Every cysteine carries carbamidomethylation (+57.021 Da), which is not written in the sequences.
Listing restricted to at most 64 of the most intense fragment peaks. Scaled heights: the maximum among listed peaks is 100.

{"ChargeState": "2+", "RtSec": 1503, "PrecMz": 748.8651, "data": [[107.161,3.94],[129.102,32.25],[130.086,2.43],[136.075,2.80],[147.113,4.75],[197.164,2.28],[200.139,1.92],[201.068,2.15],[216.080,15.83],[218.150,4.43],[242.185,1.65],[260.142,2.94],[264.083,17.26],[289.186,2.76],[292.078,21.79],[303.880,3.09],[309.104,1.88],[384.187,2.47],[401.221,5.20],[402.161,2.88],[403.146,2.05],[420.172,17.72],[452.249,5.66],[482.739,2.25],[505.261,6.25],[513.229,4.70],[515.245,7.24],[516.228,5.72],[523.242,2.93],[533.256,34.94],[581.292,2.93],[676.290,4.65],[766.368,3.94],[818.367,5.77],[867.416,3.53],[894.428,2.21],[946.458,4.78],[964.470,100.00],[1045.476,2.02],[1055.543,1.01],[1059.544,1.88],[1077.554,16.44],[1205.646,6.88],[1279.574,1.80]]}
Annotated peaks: y1 (147.113) | y2 (218.150) | y3 (289.186) | y4 (452.249) | y5 (581.292) | y7 (766.368) | y8 (867.416) | y9 (964.470) | y9^2 (482.739) | y10 (1077.554) | y11 (1205.646) | b2 (292.078) | b3 (420.172) | b4 (533.256) | b9 (1045.476) | b9^2 (523.242) | b11 (1279.574) | y1-H2O (129.102) | y1-NH3 (130.086) | y2-H2O (200.139) | y9-H2O (946.458) | y10-H2O (1059.544) | b3-H2O (402.161) | b3-NH3 (403.146) | b4-H2O (515.245) | b4-NH3 (516.228) | a2 (264.083) | a4 (505.261) | int KI (242.185) | int MK (260.142) | int PTGQ (384.187) | int PTGQE (513.229) | int PTGQEY (676.290) | Y immonium (136.075)
Interpretation: CMKIPTGQEYAAK [almost certain, 99%]
Elemental formula: C64H105N17O20S2 | Precursor mass error: -0.5 ppm | Explained intensity: 89% | Bond coverage: 10 of 12 | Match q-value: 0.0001 | Protein's organism: Homo sapiens | Neutral mass: 1495.716 Da | Residues the ladder does not order: C1-M2, G7-Q8

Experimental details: Species of origin: Homo sapiens. Recorded for this sample: material: right atrium biopsy; clinical group: mitral valve regurgitation; fraction: 2. Proteolysis was carried out with trypsin. Spectra were acquired by HCD fragmentation; the instrument was Q Exactive.